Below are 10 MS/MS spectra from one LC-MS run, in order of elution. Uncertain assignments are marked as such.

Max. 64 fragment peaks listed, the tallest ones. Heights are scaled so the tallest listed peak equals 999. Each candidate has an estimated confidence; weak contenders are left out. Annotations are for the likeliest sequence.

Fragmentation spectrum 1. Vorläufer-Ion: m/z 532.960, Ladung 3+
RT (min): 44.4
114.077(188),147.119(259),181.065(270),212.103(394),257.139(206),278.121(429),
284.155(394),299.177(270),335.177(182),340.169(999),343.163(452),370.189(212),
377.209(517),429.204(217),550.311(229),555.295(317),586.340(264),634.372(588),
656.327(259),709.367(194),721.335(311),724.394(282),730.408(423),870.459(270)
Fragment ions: 340.17 [b3]; 343.16 [internal-PTGS]; 730.41 [y7]; 212.10 [b2]; 870.46 [y9-H2O]; 709.37 [b7]
Top candidate: NPQLNAAGTPTGSLQK [90%]
Bond coverage: 4 of 15

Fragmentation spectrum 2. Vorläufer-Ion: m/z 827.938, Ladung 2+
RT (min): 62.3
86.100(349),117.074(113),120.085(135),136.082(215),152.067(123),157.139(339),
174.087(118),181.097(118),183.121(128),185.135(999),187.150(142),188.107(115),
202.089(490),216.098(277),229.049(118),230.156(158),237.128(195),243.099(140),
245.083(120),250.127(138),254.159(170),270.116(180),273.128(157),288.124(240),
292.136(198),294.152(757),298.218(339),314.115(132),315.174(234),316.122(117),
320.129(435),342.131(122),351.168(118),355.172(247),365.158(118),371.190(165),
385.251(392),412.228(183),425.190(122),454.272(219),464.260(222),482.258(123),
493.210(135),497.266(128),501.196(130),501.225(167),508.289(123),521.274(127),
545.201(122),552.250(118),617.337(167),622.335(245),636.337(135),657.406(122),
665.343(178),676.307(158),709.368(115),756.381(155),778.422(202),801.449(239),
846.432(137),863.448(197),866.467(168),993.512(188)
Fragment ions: 185.14 [b2]; 294.15 [y2]; 385.25 [b4]; 86.10 [imm L/I]; 157.14 [a2]; 298.22 [b3]; 622.34 [y5]; 315.17 [internal-LSN]; 778.42 [y7]; 993.51 [y9]; 230.16 [y2-CH4SO]; 273.13 [internal-QSG]; 493.21 [internal-SNYQ]; 497.27 [y9^2]; 508.29 [y4]; 657.41 [y6-CH4SO]; 365.16 [internal-SNY]
Top candidate: LALSNYQSGVNTIM(+15.99)K [99%]
Bond coverage: 8 of 14

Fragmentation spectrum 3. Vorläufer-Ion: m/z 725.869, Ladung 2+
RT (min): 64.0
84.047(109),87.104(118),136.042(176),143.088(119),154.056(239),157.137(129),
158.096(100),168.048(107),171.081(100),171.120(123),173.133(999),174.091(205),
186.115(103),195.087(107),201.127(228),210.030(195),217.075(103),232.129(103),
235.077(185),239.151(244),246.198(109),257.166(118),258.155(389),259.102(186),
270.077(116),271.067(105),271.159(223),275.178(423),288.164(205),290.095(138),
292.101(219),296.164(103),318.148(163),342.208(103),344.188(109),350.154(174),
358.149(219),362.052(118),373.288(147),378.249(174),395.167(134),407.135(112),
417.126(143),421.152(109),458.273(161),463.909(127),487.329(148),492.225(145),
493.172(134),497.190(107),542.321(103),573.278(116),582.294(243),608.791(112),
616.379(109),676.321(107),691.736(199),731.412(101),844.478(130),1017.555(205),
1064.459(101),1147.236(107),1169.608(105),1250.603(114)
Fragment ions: 173.13 [a2]; 275.18 [y2]; 258.16 [y2-NH3]; 582.29 [y10^2]; 201.13 [b2]; 292.10 [internal-SM(+15.99)G]; 288.16 [b3]; 487.33 [y4]; 492.23 [b5]; 844.48 [y7]; 257.17 [y2-H2O]; 573.28 [y10-H2O^2]; 1250.60 [y11]; 407.14 [internal-SM(+15.99)GD]; 84.05 [imm E-H2O]; 616.38 [y5]; 342.21 [internal-EVI]; 731.41 [y6]
Top candidate: SISM(+15.99)GDIDEVIQK [99%]
Bond coverage: 8 of 12

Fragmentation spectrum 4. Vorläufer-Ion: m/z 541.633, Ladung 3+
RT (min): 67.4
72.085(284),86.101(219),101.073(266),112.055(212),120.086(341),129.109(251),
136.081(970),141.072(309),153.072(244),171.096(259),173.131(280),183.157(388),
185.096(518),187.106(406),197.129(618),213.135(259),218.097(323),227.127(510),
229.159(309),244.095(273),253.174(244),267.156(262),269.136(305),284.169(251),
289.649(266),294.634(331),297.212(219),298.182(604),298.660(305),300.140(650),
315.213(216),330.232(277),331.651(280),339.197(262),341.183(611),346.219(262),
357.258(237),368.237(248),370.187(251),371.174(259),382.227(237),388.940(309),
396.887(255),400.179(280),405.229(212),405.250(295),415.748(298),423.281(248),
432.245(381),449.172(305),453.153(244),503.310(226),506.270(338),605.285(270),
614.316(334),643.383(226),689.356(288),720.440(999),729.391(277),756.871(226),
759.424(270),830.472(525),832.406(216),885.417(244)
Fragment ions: 720.44 [y6]; 830.47 [y7-H2O]; 415.75 [y7-H2O^2]; 405.25 [y3-H2O]; 605.29 [b5]; 101.07 [imm Q]; 885.42 [b8-H2O]
Top candidate: YQANQGIQPSLLYK [60%]

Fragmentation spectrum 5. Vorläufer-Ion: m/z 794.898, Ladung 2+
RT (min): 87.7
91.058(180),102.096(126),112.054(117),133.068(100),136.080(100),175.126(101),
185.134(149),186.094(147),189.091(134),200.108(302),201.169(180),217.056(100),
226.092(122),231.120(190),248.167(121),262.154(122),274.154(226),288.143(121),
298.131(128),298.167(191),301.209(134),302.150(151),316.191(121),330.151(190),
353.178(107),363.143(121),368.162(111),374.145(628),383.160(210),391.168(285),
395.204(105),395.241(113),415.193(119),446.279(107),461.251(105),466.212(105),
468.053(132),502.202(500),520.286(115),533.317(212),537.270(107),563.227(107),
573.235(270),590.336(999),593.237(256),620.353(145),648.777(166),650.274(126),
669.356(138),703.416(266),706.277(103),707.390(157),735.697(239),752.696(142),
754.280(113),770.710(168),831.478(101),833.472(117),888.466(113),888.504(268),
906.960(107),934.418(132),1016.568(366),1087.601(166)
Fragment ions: 590.34 [y6]; 374.15 [b3]; 502.20 [b4]; 1016.57 [y10]; 391.17 [internal-FDQ]; 573.24 [b5]; 888.50 [y9]; 703.42 [y7]; 533.32 [y5]; 231.12 [a2]; 1087.60 [y11]; 262.15 [y2]; 446.28 [y4]; 175.13 [y1]; 831.48 [y8]
Top candidate: (-17.03)-QFDQAQGQLGSALSR [99%]
Bond coverage: 11 of 14

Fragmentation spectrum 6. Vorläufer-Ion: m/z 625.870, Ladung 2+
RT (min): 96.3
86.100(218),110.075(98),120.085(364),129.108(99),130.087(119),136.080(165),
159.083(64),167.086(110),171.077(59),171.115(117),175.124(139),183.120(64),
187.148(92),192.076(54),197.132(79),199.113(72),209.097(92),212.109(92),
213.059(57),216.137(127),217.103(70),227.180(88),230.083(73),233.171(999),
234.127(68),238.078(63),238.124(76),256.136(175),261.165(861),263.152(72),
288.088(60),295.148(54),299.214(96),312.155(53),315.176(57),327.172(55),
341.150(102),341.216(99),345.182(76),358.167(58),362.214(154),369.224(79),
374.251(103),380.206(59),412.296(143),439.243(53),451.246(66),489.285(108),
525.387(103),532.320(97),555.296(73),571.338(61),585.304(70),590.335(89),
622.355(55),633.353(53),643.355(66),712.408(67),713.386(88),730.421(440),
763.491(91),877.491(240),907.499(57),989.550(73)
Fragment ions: 233.17 [a2]; 261.17 [b2]; 730.42 [y7]; 120.09 [a1]; 877.49 [y8]; 86.10 [imm L/I]; 256.14 [internal-PTG]; 362.21 [y3]; 130.09 [y1-NH3]; 171.12 [internal-GI]; 374.25 [b3]; 129.11 [y1-H2O]; 532.32 [y5]; 227.18 [internal-LI]; 713.39 [y7-NH3]; 369.22 [internal-PTGI]; 238.12 [internal-PTG-H2O]; 345.18 [y3-NH3]; 199.11 [internal-PT]; 712.41 [y7-H2O]; 159.08 [internal-TG]; 439.24 [y8^2]
Top candidate: FLIFPTGITNK [98%]
Bond coverage: 5 of 10

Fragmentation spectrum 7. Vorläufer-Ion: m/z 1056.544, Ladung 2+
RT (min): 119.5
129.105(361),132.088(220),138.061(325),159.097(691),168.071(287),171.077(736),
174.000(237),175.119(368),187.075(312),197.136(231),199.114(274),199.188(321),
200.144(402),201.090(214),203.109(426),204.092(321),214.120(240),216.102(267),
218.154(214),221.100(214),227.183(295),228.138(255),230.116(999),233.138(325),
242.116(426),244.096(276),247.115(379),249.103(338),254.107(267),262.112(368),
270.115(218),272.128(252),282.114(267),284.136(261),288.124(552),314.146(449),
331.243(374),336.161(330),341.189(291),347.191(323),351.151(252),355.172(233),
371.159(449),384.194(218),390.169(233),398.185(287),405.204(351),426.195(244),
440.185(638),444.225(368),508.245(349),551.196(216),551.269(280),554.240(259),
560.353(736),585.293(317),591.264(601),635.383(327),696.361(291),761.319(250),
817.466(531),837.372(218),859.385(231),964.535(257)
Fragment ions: 560.35 [y6]; 159.10 [imm W]; 288.12 [b3]; 817.47 [y8]; 371.16 [b4-H2O]; 200.14 [y2-H2O]; 331.24 [y3]; 129.11 [y1-H2O]; 187.08 [b2]; 964.54 [y9]; 761.32 [b8-NH3]; 859.39 [b9-H2O]; 270.12 [b3-H2O]; 218.15 [y2]
Top candidate: GETTSTNSVASIFAWTGALAK [90%]
Bond coverage: 7 of 20

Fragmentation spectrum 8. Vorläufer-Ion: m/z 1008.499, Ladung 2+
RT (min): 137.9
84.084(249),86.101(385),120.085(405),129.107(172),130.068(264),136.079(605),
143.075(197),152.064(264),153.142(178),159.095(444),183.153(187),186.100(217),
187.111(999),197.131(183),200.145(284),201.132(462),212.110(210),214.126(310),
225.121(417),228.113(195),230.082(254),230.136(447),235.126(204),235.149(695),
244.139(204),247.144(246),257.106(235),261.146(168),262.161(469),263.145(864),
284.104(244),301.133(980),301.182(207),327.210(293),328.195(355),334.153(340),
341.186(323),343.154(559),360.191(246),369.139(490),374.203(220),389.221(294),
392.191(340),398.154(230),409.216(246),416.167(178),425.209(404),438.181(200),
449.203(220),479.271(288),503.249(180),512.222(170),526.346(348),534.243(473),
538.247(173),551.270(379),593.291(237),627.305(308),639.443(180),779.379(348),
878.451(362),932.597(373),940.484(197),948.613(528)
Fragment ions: 263.15 [b2]; 235.15 [a2]; 136.08 [a1]; 159.10 [imm W]; 392.19 [b3]; 479.27 [y4]; 244.14 [y2-NH3]; 261.15 [y2]
Top candidate: YVEAFWNLVNWDFANK [90%]
Bond coverage: 4 of 15

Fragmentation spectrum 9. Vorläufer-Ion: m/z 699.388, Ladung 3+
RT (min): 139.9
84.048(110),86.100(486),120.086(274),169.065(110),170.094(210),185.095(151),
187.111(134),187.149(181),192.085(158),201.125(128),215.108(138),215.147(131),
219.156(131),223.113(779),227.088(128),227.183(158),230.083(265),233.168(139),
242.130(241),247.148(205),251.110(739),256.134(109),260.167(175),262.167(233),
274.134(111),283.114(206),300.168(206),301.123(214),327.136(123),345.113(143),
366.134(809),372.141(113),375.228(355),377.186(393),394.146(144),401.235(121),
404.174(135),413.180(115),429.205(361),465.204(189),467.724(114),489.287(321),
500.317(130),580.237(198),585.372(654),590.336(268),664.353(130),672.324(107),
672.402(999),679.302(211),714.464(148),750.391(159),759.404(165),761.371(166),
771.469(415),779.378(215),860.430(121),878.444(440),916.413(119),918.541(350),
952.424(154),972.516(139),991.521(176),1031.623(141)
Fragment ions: 672.40 [y6]; 366.13 [b3]; 223.11 [a2]; 251.11 [b2]; 585.37 [y5]; 86.10 [imm L/I]; 771.47 [y7]; 429.21 [internal-DVDV]; 375.23 [y3]; 918.54 [y8]; 679.30 [b6]; 580.24 [b5]; 465.20 [b4]; 1031.62 [y9]; 84.05 [imm E-H2O]
Top candidate: SYDVDVVSSLLFVSPIVEK [99%]
Bond coverage: 11 of 18

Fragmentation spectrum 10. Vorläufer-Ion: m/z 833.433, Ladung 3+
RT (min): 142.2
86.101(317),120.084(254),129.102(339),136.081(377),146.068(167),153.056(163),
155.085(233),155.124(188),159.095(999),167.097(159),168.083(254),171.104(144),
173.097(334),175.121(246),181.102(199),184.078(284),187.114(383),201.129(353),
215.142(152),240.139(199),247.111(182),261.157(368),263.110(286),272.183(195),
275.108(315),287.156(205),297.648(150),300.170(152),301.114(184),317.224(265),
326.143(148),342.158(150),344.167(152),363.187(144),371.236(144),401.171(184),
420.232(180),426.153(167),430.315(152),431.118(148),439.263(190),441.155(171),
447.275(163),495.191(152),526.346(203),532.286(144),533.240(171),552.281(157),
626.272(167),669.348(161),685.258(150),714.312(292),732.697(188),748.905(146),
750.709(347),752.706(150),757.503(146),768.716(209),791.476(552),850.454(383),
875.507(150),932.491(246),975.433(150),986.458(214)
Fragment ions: 159.10 [a1]; 791.48 [y7]; 136.08 [imm Y]; 129.10 [y1-H2O]; 86.10 [imm L/I]; 317.22 [y3]; 986.46 [b7]; 272.18 [a2]; 300.17 [b2]; 430.32 [y4]
Top candidate: WLDQEWQYTAWTVPTYLGIK [90%]
Bond coverage: 5 of 19

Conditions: Sample conditions: organism: Leptospira biflexa; strain: serovar Patoc strain Patoc 1 (Paris); fraction: gel section 9. The protein sample was treated with trypsin for digestion. These spectra were measured on Q Exactive.